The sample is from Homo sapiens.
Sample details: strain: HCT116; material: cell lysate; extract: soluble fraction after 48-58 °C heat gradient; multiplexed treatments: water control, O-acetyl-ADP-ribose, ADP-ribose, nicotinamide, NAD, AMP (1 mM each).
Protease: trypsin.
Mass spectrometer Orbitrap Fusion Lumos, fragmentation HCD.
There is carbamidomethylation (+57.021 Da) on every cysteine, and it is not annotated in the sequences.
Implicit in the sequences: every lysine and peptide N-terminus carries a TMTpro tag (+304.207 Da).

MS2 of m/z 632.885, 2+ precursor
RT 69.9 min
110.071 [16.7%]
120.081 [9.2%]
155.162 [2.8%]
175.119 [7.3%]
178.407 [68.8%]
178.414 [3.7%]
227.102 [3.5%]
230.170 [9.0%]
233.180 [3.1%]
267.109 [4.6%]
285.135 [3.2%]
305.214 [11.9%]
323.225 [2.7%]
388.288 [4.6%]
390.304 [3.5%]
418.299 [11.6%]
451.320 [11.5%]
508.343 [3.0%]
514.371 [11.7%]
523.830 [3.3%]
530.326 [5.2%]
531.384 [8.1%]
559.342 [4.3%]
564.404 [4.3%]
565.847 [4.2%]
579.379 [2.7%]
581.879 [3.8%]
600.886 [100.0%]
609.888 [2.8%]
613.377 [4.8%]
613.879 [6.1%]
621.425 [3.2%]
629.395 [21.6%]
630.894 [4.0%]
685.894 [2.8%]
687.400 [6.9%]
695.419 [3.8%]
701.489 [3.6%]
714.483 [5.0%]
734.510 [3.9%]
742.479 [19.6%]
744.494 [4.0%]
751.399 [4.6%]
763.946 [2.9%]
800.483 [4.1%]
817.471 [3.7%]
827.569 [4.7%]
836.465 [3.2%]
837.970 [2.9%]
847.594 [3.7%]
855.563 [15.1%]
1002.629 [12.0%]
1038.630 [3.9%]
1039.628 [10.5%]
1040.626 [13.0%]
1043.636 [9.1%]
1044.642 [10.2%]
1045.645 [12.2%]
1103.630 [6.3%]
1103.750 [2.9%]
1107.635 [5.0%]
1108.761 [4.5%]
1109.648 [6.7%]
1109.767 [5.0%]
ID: AIM(ox)DLLLR - 20%; else ALM(ox)DLLLR - 10%
The I/L forms fit the peaks equally well.
Peak identities (top candidate):
175.119 y_1
514.371 y_4
629.395 y_5
751.399 b_4
687.400 b_4-CH4SO
800.483 b_5-CH4SO
600.886 prec-CH4SO++
305.214 cleaved tag